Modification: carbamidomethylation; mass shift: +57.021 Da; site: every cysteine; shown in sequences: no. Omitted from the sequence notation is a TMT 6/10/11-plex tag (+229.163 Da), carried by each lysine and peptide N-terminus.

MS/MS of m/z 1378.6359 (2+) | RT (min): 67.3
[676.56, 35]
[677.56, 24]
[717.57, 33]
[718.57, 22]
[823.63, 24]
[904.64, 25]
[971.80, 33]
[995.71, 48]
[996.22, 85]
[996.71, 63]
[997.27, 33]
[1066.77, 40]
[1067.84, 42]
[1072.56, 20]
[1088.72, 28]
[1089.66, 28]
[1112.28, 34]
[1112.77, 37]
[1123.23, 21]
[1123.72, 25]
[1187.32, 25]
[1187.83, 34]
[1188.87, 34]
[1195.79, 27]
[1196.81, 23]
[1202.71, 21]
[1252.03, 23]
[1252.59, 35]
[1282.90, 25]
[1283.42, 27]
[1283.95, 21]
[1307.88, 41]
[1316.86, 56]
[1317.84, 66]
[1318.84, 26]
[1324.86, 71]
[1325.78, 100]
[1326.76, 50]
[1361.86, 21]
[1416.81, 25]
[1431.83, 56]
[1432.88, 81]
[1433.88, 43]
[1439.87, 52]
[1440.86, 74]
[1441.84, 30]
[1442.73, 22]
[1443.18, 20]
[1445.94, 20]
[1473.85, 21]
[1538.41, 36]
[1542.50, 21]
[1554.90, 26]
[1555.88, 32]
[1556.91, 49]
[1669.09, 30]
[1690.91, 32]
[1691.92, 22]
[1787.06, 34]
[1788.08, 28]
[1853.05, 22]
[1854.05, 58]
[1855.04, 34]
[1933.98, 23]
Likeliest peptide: DWWWGQ(+0.98)IDDEEGWFPASFVR [leaning, 75%]
Peak annotations: y6+ = 676.56, b3+ = 717.57, y7+ = 823.63, y9+ = 1066.77, b6-NH3+ = 1072.56, b6+ = 1089.66, y10+ = 1195.79, y10+ iso1 = 1196.81, b7+ = 1202.71, b8+ = 1317.84, b8+ iso1 = 1318.84, y11+ = 1324.86, b9+ = 1432.88, b9+ iso1 = 1433.88, y12+ = 1439.87, y13+ = 1554.90, b11+ = 1690.91, b11+ iso1 = 1691.92, y16+ = 1854.05, y16+ iso1 = 1855.04, b13+ = 1933.98

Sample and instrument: The sample is from Mus musculus. Experimental condition: material: cerebral cortex; time: adult; extract: N-glycopeptides (HILIC and multi-lectin enrichment, PNGase F deglycosylated); fraction: 13. For digestion, trypsin was used. Instrument = Orbitrap Fusion Lumos; fragmentation = CID. Fragment m/z values are accurate only to about 0.5.